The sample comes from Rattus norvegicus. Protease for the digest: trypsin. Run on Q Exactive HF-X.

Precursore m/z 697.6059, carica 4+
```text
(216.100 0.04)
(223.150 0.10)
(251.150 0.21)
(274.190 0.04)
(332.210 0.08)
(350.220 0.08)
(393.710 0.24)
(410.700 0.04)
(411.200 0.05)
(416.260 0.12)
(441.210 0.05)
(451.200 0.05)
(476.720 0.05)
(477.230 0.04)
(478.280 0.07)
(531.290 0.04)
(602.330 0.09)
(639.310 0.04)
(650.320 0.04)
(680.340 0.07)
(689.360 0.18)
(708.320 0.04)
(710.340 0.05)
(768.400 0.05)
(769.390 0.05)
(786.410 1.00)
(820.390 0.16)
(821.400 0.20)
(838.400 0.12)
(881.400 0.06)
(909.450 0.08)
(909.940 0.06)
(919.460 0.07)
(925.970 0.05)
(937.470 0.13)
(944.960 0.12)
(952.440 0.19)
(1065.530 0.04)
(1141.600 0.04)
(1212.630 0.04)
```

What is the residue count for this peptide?
A total of 26 residues.

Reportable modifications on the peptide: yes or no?
No, none.

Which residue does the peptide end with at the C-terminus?
R (arginine).

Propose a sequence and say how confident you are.
1) HLVQSDGTVPFWAHAGNAIPSADQIR (0.99)

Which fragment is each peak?
y7	786.410
y7 2+	393.710
b2	251.150
y6	689.360
b8-H2O	820.390
b9	937.470
y3	416.260
b8	838.400
b18 2+	944.960
y5	602.330
b17 2+	909.450
b3	350.220
b3-H2O	332.210
b6	680.340
b9-H2O	919.460
b4	478.280
b8-NH3 2+	411.200
y17 2+	925.970
y7-NH3	769.390
y7-H2O	768.400
int PFWAHA	710.340
int PFWAH	639.310
y12	1212.630
y11	1141.600
int QS	216.100
b8-H2O 2+	410.700
y4	531.290